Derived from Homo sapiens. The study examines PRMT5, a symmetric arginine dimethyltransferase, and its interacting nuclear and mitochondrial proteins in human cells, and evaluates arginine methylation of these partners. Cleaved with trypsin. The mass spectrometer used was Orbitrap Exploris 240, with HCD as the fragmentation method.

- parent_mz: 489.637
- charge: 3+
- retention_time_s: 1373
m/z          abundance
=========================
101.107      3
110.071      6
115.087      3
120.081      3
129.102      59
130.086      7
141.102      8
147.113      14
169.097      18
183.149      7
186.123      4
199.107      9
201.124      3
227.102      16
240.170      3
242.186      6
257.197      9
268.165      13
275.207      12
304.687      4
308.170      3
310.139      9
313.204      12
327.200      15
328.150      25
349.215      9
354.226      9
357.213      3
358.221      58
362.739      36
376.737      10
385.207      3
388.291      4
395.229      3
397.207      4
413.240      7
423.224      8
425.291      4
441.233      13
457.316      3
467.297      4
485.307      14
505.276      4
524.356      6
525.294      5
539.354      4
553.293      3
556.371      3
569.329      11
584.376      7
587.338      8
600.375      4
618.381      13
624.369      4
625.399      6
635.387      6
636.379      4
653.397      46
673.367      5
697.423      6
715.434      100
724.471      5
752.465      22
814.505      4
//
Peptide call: KKEVPAVPETLKK - firm
Modifications: none
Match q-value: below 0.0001
Protein: Large ribosomal subunit protein uL30 (RPL7, P18124)
Organism: Homo sapiens
Observed mass: 1465.889 Da
Order not shown by the fragments: E3-V4, P5-A6, E9-T10
Peak assignments: a1 at 101.107; b2++ at 129.102; y1-NH3 at 130.086; internal-PA-CO at 141.102; y1 at 147.113; internal-PA at 169.097; internal-PE-CO at 199.107; internal-PE at 227.102; b2-NH3 at 240.170; internal-LK at 242.186; b2 at 257.197; internal-VPA at 268.165; y2 at 275.207; internal-PET-H2O at 310.139; b6++ at 327.200; internal-PET at 328.150; y6-H2O++ at 349.215; internal-KEV at 357.213; y6++ at 358.221; b7++ at 376.737; y3 at 388.291; internal-EVPA at 397.207; internal-PETL at 441.233; a4 at 457.316; b4-H2O at 467.297; b4 at 485.307; internal-PETLK at 569.329; y5-H2O at 600.375; y5 at 618.381; a6 at 625.399; b6-H2O at 635.387; b6 at 653.397; y6-H2O at 697.423; y6 at 715.434; a7 at 724.471; b7 at 752.465; y7 at 814.505